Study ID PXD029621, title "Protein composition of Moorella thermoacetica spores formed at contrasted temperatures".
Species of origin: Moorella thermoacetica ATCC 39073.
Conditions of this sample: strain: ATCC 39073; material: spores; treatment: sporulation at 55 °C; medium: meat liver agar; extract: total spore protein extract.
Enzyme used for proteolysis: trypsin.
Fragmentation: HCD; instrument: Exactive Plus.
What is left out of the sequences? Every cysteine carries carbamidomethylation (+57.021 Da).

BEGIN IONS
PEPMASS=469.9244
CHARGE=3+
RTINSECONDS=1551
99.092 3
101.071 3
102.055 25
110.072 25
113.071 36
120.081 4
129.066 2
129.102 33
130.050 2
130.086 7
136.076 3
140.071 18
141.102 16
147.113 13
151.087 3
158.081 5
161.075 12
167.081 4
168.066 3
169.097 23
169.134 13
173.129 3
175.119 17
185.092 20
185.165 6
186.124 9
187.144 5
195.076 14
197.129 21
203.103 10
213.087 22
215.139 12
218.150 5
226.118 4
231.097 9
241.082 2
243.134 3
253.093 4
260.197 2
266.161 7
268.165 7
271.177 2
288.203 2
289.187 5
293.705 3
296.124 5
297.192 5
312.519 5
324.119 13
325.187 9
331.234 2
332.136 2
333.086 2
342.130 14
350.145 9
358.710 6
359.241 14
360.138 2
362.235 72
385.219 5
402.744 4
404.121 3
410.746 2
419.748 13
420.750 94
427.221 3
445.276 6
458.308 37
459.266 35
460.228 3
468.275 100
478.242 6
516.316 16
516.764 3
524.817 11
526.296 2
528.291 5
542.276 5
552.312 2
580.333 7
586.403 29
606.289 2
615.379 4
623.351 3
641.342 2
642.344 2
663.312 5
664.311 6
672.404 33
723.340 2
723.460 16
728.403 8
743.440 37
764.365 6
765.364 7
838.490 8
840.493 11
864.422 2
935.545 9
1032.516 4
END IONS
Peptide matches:
1) ETEIPDHKVAIR 99%
Mods: none | Molecular formula: C61H102N18O20 | Monoisotopic mass: 1406.7518 Da | Precursor mass error: -0.3 ppm | Share of listed intensity explained: 45% | Order not shown by the fragments: E1-T2
Matched peaks:
* 102.06 = a1
* 110.07 = imm(H)
* 175.12 = y1
* 203.10 = a2
* 213.09 = b2-H2O
* 215.14 = int(EI-CO)
* 231.10 = b2
* 243.13 = int(EI)
* 253.09 = int(DH)
* 266.16 = int(HK)
* 271.18 = y2-NH3
* 288.20 = y2
* 293.71 = y5^2+
* 342.13 = b3-H2O
* 350.15 = int(PDH)
* 359.24 = y3
* 360.14 = b3
* 362.24 = y6^2+
* 410.75 = y7-H2O^2+
* 419.75 = y7^2+
* 458.31 = y4
* 459.27 = y8-H2O^2+
* 468.28 = y8^2+
* 478.24 = int(PDHK)
* 524.82 = y9^2+
* 580.33 = y10-H2O^2+
* 586.40 = y5
* 723.46 = y6
* 838.49 = y7
* 935.55 = y8
Probably mixed in: VPAGVAGVAAK (2+, m/z 470.28): y1 147.11, b2 197.13, y2 218.15, b3 268.17, y3 289.19, b4 325.19, y5 445.28, y6 516.32, b7 552.31, y7 615.38, y8 672.40, y9 743.44, y10 840.49